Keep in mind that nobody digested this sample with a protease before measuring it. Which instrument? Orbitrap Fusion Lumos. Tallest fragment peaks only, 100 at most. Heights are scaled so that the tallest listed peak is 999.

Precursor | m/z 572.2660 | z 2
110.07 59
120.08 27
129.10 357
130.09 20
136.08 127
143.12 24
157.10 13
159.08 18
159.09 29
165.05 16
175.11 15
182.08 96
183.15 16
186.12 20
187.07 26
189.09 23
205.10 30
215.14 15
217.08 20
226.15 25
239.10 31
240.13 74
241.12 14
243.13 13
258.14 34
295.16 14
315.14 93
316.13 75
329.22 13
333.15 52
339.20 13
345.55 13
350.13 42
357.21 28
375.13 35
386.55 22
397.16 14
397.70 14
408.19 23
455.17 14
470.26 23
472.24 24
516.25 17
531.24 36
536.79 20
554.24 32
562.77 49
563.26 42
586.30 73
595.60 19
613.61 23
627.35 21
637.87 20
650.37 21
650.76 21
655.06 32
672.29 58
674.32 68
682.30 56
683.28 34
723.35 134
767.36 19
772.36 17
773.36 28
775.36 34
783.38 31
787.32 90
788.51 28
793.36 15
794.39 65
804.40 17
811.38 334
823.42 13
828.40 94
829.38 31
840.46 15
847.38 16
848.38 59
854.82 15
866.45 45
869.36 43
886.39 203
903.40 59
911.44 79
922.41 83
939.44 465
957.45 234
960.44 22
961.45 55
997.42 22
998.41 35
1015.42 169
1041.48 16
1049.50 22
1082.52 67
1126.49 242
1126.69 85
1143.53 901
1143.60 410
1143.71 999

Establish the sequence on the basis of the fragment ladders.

Precursor m/z 572.2660, charge 2+, neutral mass 1142.517 Da.

The y-ion series, read from the C-terminus, with a start of 19.018 (water plus a proton):
y1 205.10: +186.08 = W
y2 333.15: +128.05 = Q
y? 672.29: +339.14 = an unresolved gap
y? 787.32: +115.03 = D
y? 886.39: +99.07 = V
y? 1015.42: +129.03 = E
Between the last y ion and the whole peptide (MH+): 128.10 = K

b ladder (N-terminus first), start = proton (1.007):
b2 258.14: +257.13 = a gap, perhaps A + W, or E + K, or R + T
b3 357.21: +99.07 = V
b4 472.24: +115.03 = D
b6 674.32: +202.08 = a gap, perhaps A + M, or C + V, or T + T
b7 811.38: +137.06 = H
b8 939.44: +128.06 = Q
From: last b ion; to: whole peptide (MH+ - H2O); difference: 186.07 = W

Putting the steps together: KEVD[202.08 Da]HQW. This is not a full sequence.

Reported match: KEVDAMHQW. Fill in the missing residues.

- AM: calculated 202.078, observed 202.08
The peptide's calculated mass is 1142.518 Da.

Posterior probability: 99%
Annotated peaks:
Imm-H: 110.07
Imm-W: 159.09
y1: 205.10
b2-H2O: 240.13
b2-NH3: 241.12
b2: 258.14
y2-H2O: 315.14
y2-NH3: 316.13
a3: 329.22
y2: 333.15
b3-H2O: 339.20
b3: 357.21
internal MHQ: 397.16
internal DAMH: 455.17
b4: 472.24
precursor-H2O++: 563.26
y5: 672.29
b6: 674.32
a7: 783.38
y6: 787.32
b7-H2O: 793.36
b7: 811.38
y7-NH3: 869.36
y7: 886.39
a8: 911.44
b8-NH3: 922.41
b8: 939.44
y8-H2O: 997.42
y8-NH3: 998.41
y8: 1015.42
precursor: 1143.53